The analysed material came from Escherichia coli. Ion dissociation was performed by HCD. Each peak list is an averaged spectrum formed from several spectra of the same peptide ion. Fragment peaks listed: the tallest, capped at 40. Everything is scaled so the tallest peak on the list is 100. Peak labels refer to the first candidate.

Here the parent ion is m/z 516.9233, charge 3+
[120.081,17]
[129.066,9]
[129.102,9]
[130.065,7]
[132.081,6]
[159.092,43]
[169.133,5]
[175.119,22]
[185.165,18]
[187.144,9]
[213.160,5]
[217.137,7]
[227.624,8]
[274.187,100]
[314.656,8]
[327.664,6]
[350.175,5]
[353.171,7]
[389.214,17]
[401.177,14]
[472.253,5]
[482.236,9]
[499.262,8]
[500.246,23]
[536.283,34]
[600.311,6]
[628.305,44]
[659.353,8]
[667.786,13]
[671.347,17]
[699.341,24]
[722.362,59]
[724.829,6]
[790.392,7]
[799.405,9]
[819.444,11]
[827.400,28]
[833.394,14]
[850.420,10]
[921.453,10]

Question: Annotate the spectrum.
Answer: 274.187: y2 | 722.362: y5 | 628.305: b5 | 159.092: imm(W) | 536.283: y4 | 827.400: b7 | 699.341: b6 | 500.246: b4 | 175.119: y1 | 389.214: y3 | 120.081: imm(F) | 671.347: a6 | 833.394: y6-NH3 | 401.177: b3 | 921.453: y7 | 850.420: y6 | 799.405: a7 | 482.236: b4-H2O | 314.656: b5 2+ | 499.262: RDVQ internal | 353.171: y5-NH3 2+ | 600.311: a5 | 350.175: b6 2+ | 472.253: a4

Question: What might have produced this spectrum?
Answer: ERDVQAQWFDVR [99%]

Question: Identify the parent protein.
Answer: Lysine-sensitive aspartokinase 3 (lysC, P08660), residues 132 to 143.

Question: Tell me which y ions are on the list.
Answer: y1, y2, y3, y4, y5, y6 and y7.

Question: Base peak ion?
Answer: m/z 274.187 is identified as y2, representing the last 2 residues (VR), charge 1+.

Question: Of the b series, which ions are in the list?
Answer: b3, b4, b5, b6 and b7.